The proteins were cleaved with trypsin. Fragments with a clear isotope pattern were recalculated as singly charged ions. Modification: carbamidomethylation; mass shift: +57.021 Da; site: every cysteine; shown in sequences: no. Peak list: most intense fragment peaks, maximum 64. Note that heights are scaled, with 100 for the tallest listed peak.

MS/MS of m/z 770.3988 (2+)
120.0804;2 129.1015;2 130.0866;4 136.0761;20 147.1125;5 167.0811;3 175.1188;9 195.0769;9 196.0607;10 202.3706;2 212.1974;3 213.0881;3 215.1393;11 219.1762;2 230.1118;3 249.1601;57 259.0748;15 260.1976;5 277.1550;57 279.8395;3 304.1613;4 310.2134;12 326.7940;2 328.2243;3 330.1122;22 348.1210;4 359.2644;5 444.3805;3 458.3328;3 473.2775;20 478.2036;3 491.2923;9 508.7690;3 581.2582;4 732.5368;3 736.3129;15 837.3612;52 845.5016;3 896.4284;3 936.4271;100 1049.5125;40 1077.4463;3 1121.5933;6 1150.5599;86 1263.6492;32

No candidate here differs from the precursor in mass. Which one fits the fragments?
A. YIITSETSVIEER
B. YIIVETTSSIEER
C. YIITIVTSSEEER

Select C (YIITIVTSSEEER). Ion types: b and y; matched: 7 for A, 5 for B and 10 for C.

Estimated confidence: very high
Peaks accounted for: 136.0761 [imm Y], 175.1188 [y1], 215.1393 [internal IT], 249.1601 [a2], 277.1550 [b2], 304.1613 [y2], 310.2134 [internal IIT-H2O], 328.2243 [internal IIT], 473.2775 [b4-H2O], 491.2923 [b4], 736.3129 [y6], 837.3612 [y7], 936.4271 [y8], 1049.5125 [y9], 1150.5599 [y10], 1263.6492 [y11]